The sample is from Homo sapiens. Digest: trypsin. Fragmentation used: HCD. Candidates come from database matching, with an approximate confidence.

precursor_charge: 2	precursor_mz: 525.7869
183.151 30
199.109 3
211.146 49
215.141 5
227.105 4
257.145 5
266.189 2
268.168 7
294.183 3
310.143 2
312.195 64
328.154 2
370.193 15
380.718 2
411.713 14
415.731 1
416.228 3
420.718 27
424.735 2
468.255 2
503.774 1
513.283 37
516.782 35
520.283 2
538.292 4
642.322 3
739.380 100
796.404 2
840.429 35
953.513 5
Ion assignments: a2 183.151, internal TP 199.109, b2 211.146, internal LT 215.141, internal PE 227.105, y5(2+) 257.145, b3-H2O 294.183, internal TPE-H2O 310.143, b3 312.195, internal TPE 328.154, y7(2+) 370.193, y8-H2O(2+) 411.713, y4 416.228, y8(2+) 420.718, y9-H2O(2+) 468.255, y5 513.283, precursor-H2O(2+) 516.782, b5-H2O 520.283, b5 538.292, y6 642.322, y7 739.380, y8 840.429, y9 953.513
ID: PLTPEPPSGR
Probability correct: 0.99
Modifications: none; Elemental formula: C46H75N13O15; Intensity explained: 96%; Backbone bonds with an ion: 6 of 9; Source protein: Transmembrane protein C16orf54 (C16orf54, Q6UWD8); Protein's organism: Homo sapiens; Residues whose order the peaks leave open: P7-R10